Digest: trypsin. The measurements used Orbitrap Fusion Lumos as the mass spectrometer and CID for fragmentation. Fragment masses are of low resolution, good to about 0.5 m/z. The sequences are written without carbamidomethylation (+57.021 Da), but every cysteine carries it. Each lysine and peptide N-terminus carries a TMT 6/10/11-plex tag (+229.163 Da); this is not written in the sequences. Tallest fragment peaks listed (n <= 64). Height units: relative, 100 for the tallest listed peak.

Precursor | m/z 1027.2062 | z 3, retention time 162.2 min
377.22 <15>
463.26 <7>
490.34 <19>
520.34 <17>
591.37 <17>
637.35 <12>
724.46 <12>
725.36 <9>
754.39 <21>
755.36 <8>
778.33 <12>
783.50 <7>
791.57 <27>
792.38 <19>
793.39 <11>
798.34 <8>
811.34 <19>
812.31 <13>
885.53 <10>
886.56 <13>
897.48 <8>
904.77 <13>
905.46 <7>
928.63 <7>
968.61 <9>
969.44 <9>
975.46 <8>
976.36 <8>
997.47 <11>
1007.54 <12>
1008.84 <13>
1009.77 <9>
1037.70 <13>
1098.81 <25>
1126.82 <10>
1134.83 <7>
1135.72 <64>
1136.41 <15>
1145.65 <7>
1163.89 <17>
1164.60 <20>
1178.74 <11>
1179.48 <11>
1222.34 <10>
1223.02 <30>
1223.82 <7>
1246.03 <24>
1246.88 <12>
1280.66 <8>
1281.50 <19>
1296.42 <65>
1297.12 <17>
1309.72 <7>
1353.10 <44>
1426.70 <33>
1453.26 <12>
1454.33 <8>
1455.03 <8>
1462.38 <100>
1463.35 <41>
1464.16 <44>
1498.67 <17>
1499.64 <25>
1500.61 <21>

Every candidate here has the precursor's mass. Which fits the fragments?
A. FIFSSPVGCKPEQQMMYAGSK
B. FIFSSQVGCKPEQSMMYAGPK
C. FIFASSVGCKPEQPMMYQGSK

Answer: A, FIFSSPVGCKPEQQMMYAGSK.

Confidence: 99%
Annotated peaks:
- b1+, 377.22
- y2+, 463.26
- b2+, 490.34
- y3+, 520.34
- y4+, 591.37
- b3+, 637.35
- b4+, 724.46
- y5+, 754.39
- y5+ 13C, 755.36
- b10++, 791.57
- b5+, 811.34
- y6+, 885.53
- b12++, 904.77
- y12++, 928.63
- b13++, 968.61
- b7+, 1007.54
- y13++, 1008.84
- b16++, 1163.89
- y17++, 1178.74
- y18++, 1222.34
- b18++, 1280.66
- b20++, 1353.10
- y11+, 1498.67